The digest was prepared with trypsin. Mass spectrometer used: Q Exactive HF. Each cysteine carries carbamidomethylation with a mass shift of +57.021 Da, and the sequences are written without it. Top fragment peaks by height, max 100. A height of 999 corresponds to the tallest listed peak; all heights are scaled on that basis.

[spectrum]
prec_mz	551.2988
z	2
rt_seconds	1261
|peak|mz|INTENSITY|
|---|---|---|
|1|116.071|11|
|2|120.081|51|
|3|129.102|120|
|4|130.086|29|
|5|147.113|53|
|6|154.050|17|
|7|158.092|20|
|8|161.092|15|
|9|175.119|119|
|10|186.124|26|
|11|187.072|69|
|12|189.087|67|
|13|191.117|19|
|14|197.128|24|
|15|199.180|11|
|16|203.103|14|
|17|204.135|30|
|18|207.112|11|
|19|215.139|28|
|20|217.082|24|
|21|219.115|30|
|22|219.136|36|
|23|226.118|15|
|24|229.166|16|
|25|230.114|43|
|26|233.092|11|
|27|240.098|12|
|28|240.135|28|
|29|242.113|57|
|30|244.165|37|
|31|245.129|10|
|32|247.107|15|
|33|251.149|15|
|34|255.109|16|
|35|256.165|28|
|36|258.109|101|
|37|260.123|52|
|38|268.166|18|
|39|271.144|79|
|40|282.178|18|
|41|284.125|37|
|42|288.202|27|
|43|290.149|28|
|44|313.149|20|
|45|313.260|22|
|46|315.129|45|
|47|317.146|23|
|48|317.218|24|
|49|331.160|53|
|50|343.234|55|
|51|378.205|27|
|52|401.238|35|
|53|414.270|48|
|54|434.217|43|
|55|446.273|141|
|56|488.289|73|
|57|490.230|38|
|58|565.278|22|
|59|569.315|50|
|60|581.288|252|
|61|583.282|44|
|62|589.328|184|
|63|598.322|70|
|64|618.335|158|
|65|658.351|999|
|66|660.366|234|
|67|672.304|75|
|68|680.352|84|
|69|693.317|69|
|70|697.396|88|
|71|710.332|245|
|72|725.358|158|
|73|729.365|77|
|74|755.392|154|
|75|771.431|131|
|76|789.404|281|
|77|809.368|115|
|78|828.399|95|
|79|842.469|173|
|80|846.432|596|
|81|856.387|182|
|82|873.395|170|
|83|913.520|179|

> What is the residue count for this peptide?
The peptide has 11 residues.

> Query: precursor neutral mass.
Computed: 1100.583 Da. Method: (m/z − 1.00728) × 2.

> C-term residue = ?
R = arginine.

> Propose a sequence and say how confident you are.
TSAALPDALSR
Estimated confidence: near certain, 99%
Other possibilities: none found

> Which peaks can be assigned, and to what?
y1-NH3 at 158.092, a2 at 161.092, y1 at 175.119, b2 at 189.087, SAA internal at 230.114, b3-H2O at 242.113, y2-NH3 at 245.129, AAL internal at 256.165, b3 at 260.123, ALP internal at 282.178, PDA internal at 284.125, b4-H2O at 313.149, b4 at 331.160, y4 at 446.273, y6 at 658.351, y7 at 771.431, y8 at 842.469, y9 at 913.520

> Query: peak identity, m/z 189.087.
Assignment for m/z 189.087: b2, i.e. the first 2 residues (TS), charge 1+.

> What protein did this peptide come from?
BRO1 domain-containing protein (CHLRE_01g004350v5, A0A2K3E4X9), residues 417 to 427.